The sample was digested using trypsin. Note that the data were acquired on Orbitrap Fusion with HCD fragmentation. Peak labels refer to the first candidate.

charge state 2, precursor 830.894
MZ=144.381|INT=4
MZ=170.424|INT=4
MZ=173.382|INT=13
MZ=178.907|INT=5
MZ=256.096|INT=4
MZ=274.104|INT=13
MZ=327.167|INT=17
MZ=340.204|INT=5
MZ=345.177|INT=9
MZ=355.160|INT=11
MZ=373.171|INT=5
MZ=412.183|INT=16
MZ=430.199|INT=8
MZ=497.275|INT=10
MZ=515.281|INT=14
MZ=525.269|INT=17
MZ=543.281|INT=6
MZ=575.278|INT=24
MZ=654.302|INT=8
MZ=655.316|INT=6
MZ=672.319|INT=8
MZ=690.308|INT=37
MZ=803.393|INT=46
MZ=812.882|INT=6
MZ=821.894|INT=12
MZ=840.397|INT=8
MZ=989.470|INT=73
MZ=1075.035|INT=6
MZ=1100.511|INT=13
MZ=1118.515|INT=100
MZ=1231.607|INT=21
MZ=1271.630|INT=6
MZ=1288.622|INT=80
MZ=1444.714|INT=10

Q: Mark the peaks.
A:
1118.515: y9
1288.622: y11
989.470: y8
803.393: y7
690.308: y6
575.278: y5
1231.607: y10
525.269: b6-H2O
412.183: b5-H2O
515.281: a6
274.104: b3
1100.511: y9-H2O
821.894: p-H2O++
355.160: b4-H2O
1444.714: y13
345.177: a4
672.319: b7
654.302: b7-H2O
840.397: b8-H2O
430.199: b5
543.281: b6
373.171: b4
256.096: b3-H2O

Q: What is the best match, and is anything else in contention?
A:
#1 ESGVGIEWLDGDEVR (prob. 0.99)

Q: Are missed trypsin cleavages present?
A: No missed sites.

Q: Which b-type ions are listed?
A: b3, b4, b5, b6 and b7.

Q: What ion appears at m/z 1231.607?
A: At m/z 1231.607: y10, corresponding to the last 10 residues (IEWLDGDEVR), charge 1+.

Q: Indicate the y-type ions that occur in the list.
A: y5, y6, y7, y8, y9, y10, y11 and y13.